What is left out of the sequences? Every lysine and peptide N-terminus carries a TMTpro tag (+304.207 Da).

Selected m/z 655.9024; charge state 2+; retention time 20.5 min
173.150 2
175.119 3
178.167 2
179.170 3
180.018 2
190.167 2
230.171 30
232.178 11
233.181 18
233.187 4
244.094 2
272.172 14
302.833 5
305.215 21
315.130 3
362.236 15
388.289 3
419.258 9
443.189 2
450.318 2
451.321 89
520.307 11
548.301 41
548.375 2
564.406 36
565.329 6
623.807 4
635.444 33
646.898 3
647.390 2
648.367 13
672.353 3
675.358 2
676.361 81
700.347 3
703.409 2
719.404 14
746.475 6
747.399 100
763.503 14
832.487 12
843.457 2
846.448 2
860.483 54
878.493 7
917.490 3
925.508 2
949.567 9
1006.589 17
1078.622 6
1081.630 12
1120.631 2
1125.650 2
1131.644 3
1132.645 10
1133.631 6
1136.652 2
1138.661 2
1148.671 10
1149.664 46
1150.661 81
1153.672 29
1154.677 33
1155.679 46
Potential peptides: {"GGEQAIK": "99%"}
Chemical formula: C45[13C]14H101N11[15N]4O17
Monoisotopic mass: 1309.7851 Da
Mass error: +3.9 ppm
Matched intensity: 56%
Bond coverage: 6 of 6
Neutral mass: 1309.790 Da
Identified fragments: 305.215 cleaved tag | 315.130 int GEQ | 362.236 b1 | 419.258 b2 | 451.321 y1 | 520.307 a3 | 548.301 b3 | 564.406 y2 | 635.444 y3 | 646.898 precursor-H2O++ | 647.390 precursor-NH3++ | 648.367 a4 | 676.361 b4 | 719.404 a5 | 746.475 y4-NH3 | 747.399 b5 | 763.503 y4 | 832.487 a6 | 843.457 b6-NH3 | 860.483 b6 | 949.567 y6

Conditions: Sample source (organism): Mus musculus. The sample: run type: fraction series; material: liver; fraction: 31. Enzyme used for proteolysis: trypsin. Spectra were acquired by HCD fragmentation; the instrument was Orbitrap Exploris 480.